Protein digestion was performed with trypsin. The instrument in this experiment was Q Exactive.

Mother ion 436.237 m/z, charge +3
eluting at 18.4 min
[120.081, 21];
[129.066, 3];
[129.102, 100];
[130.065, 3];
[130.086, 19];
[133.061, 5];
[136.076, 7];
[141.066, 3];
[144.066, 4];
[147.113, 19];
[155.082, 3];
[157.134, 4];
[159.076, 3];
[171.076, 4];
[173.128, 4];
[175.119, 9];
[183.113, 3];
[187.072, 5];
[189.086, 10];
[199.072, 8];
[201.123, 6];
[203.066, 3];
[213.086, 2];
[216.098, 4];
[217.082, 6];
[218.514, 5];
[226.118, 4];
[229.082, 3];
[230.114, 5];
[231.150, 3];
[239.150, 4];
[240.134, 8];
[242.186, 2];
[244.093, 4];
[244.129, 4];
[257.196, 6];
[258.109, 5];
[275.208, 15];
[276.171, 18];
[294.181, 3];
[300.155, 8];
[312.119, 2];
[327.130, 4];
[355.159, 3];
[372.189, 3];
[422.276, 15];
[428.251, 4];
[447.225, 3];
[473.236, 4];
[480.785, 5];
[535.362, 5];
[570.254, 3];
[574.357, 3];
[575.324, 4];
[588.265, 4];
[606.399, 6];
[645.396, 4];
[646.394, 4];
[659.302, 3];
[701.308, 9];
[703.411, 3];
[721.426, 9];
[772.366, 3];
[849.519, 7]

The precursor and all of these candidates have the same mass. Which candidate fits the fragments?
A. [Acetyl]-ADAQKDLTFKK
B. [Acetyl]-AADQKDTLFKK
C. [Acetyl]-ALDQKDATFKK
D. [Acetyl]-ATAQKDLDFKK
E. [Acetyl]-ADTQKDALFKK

Option E.

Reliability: 0.99
Interpreted peaks: 120.08 = Imm-F; 129.10 = y1-H2O; 130.09 = y1-NH3; 147.11 = y1; 229.08 = b2; 257.20 = y2-H2O; 275.21 = y2; 300.16 = DAL internal; 312.12 = b3-H2O; 372.19 = QKD internal; 422.28 = y3; 428.25 = KDAL internal; 447.23 = DALF internal; 473.24 = DTQK internal; 535.36 = y4; 606.40 = y5; 701.31 = b6; 703.41 = y6-H2O; 721.43 = y6; 849.52 = y7